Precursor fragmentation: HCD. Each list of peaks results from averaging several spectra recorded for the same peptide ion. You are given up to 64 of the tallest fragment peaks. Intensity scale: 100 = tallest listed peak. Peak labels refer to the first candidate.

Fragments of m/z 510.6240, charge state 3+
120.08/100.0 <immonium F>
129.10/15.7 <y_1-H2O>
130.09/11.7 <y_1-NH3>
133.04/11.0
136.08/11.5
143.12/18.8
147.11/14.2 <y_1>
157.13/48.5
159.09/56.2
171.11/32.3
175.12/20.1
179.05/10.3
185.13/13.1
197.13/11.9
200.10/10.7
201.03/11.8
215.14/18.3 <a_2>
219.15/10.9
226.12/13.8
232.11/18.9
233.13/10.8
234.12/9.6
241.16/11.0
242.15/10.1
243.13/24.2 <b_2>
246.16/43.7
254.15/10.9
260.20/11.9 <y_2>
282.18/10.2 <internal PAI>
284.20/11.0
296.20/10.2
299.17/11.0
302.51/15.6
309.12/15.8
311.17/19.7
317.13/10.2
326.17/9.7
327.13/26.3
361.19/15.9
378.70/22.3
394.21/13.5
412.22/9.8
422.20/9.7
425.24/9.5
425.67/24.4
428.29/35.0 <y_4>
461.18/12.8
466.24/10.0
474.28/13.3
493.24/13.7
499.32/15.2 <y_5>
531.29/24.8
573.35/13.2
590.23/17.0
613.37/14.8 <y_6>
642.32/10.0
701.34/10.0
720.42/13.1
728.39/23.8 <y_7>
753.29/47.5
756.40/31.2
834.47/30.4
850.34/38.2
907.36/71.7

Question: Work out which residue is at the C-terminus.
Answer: K = lysine.

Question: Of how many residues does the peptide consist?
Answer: 14 residues.

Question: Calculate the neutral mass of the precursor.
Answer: 1528.850 Da = 3 × (m/z − 1.00728).

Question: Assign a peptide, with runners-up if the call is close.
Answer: IELTVFVDNAPAIK, probability 99%

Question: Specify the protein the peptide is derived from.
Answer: L-amino acid N-acetyltransferase AaaT (aaaT, P46854), residues 116 to 129.

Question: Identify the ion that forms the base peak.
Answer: At m/z 120.08: immonium F, corresponding to the immonium ion of phenylalanine.

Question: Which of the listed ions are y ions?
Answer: y1, y2, y4, y5, y6 and y7.

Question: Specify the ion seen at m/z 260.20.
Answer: It is y_2 at m/z 260.20: the last 2 residues (IK), charge 1+.